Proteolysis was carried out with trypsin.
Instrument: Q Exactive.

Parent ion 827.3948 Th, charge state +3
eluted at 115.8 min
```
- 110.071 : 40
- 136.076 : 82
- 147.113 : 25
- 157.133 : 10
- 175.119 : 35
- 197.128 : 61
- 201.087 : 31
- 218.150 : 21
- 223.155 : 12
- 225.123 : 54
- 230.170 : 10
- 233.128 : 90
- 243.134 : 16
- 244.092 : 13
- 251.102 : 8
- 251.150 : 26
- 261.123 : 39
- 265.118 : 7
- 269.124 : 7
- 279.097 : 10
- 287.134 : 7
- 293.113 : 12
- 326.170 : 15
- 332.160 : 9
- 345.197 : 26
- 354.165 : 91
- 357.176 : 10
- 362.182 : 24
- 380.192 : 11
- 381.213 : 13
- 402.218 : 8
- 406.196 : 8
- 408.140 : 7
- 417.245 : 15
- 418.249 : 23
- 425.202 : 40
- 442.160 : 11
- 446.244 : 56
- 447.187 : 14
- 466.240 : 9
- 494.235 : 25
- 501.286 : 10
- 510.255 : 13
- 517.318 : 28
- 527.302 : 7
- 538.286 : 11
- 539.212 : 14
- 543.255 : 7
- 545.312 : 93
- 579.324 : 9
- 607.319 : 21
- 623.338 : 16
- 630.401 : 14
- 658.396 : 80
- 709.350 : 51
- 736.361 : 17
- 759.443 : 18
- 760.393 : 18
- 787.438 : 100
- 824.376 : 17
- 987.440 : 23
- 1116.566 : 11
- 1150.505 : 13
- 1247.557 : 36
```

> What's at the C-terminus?
Arginine, R.

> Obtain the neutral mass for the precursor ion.
The calculation (m/z − 1.00728) × 3 returns 2479.163 Da.

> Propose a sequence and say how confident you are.
(+229.16)-DTVLEPYADPYYDYEIER 99%

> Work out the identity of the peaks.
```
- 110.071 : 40 n/a
- 136.076 : 82 imm Y
- 147.113 : 25 n/a
- 157.133 : 10 n/a
- 175.119 : 35 y1
- 197.128 : 61 n/a
- 201.087 : 31 n/a
- 218.150 : 21 n/a
- 223.155 : 12 n/a
- 225.123 : 54 internal LE-H2O
- 230.170 : 10 intact tag
- 233.128 : 90 internal PY-CO
- 243.134 : 16 internal LE
- 244.092 : 13 n/a
- 251.102 : 8 internal YD-CO
- 251.150 : 26 n/a
- 261.123 : 39 internal PY
- 265.118 : 7 internal YE-CO
- 269.124 : 7 n/a
- 279.097 : 10 internal YD
- 287.134 : 7 y2-NH3
- 293.113 : 12 internal YE
- 326.170 : 15 n/a
- 332.160 : 9 internal PYA
- 345.197 : 26 b1
- 354.165 : 91 n/a
- 357.176 : 10 n/a
- 362.182 : 24 n/a
- 380.192 : 11 n/a
- 381.213 : 13 n/a
- 402.218 : 8 n/a
- 406.196 : 8 internal YEI
- 408.140 : 7 internal DYE
- 417.245 : 15 y3
- 418.249 : 23 a2
- 425.202 : 40 n/a
- 442.160 : 11 internal YYD
- 446.244 : 56 b2
- 447.187 : 14 internal PYAD
- 466.240 : 9 n/a
- 494.235 : 25 n/a
- 501.286 : 10 n/a
- 510.255 : 13 n/a
- 517.318 : 28 a3
- 527.302 : 7 b3-H2O
- 538.286 : 11 n/a
- 539.212 : 14 internal DPYY
- 543.255 : 7 n/a
- 545.312 : 93 b3
- 579.324 : 9 n/a
- 607.319 : 21 n/a
- 623.338 : 16 n/a
- 630.401 : 14 a4
- 658.396 : 80 b4
- 709.350 : 51 y5
- 736.361 : 17 n/a
- 759.443 : 18 a5
- 760.393 : 18 n/a
- 787.438 : 100 b5
- 824.376 : 17 y6
- 987.440 : 23 y7
- 1116.566 : 11 n/a
- 1150.505 : 13 y8
- 1247.557 : 36 y9
```

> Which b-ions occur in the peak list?
b1, b2, b3, b4 and b5.

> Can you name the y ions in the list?
y1, y3, y5, y6, y7, y8 and y9.

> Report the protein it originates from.
Zinc finger CCCH domain-containing protein 18 (ZC3H18, Q86VM9), residues 361 to 378.